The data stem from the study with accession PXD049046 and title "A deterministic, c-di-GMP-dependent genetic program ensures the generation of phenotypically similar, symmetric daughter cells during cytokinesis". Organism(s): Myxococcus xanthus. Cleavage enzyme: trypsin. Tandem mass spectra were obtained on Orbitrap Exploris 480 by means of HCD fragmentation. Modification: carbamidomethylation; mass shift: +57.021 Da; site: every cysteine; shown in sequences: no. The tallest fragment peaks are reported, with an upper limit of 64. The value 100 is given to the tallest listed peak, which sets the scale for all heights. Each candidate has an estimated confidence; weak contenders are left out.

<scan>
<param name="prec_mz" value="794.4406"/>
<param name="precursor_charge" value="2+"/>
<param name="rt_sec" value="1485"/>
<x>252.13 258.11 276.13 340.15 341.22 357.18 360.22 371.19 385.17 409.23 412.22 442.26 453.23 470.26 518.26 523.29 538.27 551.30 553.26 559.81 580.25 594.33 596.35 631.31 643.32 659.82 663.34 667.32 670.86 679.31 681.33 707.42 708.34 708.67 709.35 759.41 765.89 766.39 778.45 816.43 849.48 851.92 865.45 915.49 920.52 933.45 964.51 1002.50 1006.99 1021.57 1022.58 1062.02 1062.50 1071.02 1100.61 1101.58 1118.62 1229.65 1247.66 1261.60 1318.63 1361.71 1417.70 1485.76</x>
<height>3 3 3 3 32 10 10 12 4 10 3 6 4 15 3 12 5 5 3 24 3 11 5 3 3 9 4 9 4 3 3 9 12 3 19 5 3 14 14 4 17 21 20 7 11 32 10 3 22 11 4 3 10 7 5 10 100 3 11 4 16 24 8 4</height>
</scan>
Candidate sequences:
1. IINEPTAAALAYGVGK, probability 99%
PTMs: none
Elemental formula: C72H118N18O22
Calculated mass: 1586.8668 Da
Mass error: -0.1 ppm
Matched intensity: 52%
Observed mass: 1586.867 Da
Order not shown by the fragments: G13-K16
Ions assigned: y4 = 360.22, y5 = 523.29, y6 = 594.33, y7 = 707.42, y8 = 778.45, y9 = 849.48, y10 = 920.52, y11 = 1021.57, y12 = 1118.62, y12++ = 559.81, y13 = 1247.66, y14 = 1361.71, b3 = 341.22, b4 = 470.26, y12-H2O = 1100.61, y12-NH3 = 1101.58, y12-NH3++ = 551.30, y13-H2O = 1229.65, b4-NH3 = 453.23, a4 = 442.26, internal INE = 357.18, internal PTAAA = 412.22
Likely co-fragmented peptide: LEQFYDGIVGCHVVVEEPHR (3+, m/z 795.05): b3 = 371.19, y3 = 409.23, b4 = 518.26, y4 = 538.27, y5 = 667.32, y6 = 766.39, y7 = 865.45, y11 = 1318.63, y12 = 1417.70